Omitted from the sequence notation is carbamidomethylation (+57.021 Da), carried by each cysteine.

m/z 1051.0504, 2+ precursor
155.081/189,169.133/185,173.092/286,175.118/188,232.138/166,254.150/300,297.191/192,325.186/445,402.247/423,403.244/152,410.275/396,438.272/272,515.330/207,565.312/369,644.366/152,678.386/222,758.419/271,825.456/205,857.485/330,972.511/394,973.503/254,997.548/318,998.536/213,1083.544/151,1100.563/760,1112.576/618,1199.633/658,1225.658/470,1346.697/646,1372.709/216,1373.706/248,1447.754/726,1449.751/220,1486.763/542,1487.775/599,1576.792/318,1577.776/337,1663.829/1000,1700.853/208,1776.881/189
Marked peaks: 175.12 is y(1); 402.25 is y(3); 515.33 is y(4); 644.37 is y(5); 758.42 is y(6); 857.49 is y(7); 972.51 is y(8); 1100.56 is y(9); 1199.63 is y(10); 1346.70 is y(11); 1447.75 is y(12); 1576.79 is y(13); 1663.83 is y(14); 1776.88 is y(15); 155.08 is b(2); 254.15 is b(3); 325.19 is b(4); 438.27 is b(5); 1083.54 is y(9)-NH3; 1112.58 is b(11)-NH3; 297.19 is a(4); 410.28 is a(5)
Peptide call: GPVALSETFVQDVNEILNR
Confidence in the match: very strong, 99%
Other candidates: none close
Precursor error: +0.5 ppm
Source protein: tRNA-binding domain-containing protein (BATR1942_12715, A0ABM5LZX0)
Protein positions: 63-81
Organism: Bacillus atrophaeus
Observed mass: 2100.086 Da
Residues the ladder does not order: G1-P2, L17-N18
Apparently also in the isolation window: TALDGGVNFIDTAFIYGLGR [z=2] - 173.09 is b(2); 232.14 is y(2); 565.31 is y(5); 825.46 is y(7); 997.55 is y(9); 1225.66 is y(11); 1486.76 is y(13)

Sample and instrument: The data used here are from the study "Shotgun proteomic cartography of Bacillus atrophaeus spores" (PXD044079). Species of origin: Bacillus atrophaeus ATCC 9372. Sample conditions: strain: ATCC 9372; material: spores; extract: SDS-PAGE single band, trypsin digest. Cleaved with trypsin. Instrument for these spectra: Q Exactive HF.